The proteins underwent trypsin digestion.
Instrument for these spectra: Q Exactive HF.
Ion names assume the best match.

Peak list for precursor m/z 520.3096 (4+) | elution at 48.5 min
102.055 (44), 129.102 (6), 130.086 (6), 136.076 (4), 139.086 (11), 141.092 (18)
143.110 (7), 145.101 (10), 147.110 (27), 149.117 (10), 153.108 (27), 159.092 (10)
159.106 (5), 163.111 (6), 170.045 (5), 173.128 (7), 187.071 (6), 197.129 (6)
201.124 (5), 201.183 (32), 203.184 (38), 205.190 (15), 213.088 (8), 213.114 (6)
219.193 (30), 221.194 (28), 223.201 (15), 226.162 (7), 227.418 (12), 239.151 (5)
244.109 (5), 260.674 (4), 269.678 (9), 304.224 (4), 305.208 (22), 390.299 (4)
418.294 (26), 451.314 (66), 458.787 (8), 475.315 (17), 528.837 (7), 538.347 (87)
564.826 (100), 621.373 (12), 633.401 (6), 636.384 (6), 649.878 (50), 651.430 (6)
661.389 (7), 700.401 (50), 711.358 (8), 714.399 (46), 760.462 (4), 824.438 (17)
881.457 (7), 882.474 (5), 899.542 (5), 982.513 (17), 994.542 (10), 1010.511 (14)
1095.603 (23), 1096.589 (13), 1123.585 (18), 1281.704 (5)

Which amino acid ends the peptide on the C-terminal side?
The residue is lysine (K).

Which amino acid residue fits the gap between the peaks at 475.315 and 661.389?
Measured gap 186.074 versus residue mass 186.079: a match to tryptophan (W).

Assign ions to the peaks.
102.055 imm E, 159.092 imm W, 173.128 int(LS-CO), 187.071 int(GE), 201.124 int(LS), 213.088 int(PD), 226.162 y1^2+, 244.109 int(GW), 260.674 y2-H2O^2+, 269.678 y2^2+, 390.299 a1, 418.294 b1, 451.314 y1, 458.787 b5^2+, 475.315 b2, 538.347 y2, 564.826 b7^2+, 621.373 b8^2+, 633.401 a3, 649.878 b9^2+, 651.430 y3, 661.389 b3, 714.399 b10^2+, 760.462 b4, 899.542 b5-NH3

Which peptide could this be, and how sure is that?
[+304.2054]-LGWVRPDLGELSK[+304.2054]
P(correct): 99%

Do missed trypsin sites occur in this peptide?
There are none.